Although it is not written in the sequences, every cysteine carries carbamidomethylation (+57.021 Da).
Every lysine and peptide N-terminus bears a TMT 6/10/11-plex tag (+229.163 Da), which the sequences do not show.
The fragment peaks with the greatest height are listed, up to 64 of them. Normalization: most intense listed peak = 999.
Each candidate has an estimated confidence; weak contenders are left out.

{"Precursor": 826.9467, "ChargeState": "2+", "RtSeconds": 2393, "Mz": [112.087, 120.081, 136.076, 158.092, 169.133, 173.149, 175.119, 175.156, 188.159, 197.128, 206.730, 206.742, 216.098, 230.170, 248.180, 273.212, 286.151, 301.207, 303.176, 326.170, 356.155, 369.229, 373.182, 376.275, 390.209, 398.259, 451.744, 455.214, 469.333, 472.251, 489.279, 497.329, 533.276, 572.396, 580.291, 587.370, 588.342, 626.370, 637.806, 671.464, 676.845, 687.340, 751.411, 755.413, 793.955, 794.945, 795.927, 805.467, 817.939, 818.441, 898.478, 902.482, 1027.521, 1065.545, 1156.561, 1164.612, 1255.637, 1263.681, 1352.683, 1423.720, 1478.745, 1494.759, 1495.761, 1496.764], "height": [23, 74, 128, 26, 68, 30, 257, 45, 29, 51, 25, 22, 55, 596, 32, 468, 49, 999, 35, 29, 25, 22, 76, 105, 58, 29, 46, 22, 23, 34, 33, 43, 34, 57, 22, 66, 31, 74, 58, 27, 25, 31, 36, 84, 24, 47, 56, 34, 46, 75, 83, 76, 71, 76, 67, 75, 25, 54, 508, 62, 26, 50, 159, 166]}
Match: APVEEFYVVSQR 99%
Formula: C73[13C]4H118N17[15N]O22 | Precursor mass error: +1.0 ppm | Matched intensity: 78% | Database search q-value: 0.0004 | Protein: DUF4198 domain-containing protein (DQK91_18590, A0A6P1ZCS2) | Precursor neutral mass: 1651.879 Da | Cleavage: one end was not made by the enzyme
Annotated peaks:
ion	m/z
imm. R-NH3	112.087
imm. F	120.081
imm. Y	136.076
y1-NH3	158.092
internal PV-CO	169.133
y1	175.119
internal PV	197.128
internal SQ	216.098
tag ion	230.170
a1	273.212
y2-NH3	286.151
b1	301.207
y2	303.176
internal PVE	326.170
y3-NH3	373.182
y3	390.209
b2	398.259
internal PVEE	455.214
a3	469.333
y4-NH3	472.251
y4	489.279
b3	497.329
y5	588.342
b4	626.370
y11^2+	676.845
y6	751.411
b5	755.413
p-H2O^2+	817.939
p-H2O^2+ 13C	818.441
y7	898.478
b6	902.482
y8	1027.521
b7	1065.545
y9	1156.561
b8	1164.612
y10	1255.637
b9	1263.681
y11	1352.683

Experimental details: The sample is from Oceanidesulfovibrio marinus. Enzymatic digestion was performed using trypsin. Peptides were fragmented with HCD and the spectra were recorded on Q Exactive Plus.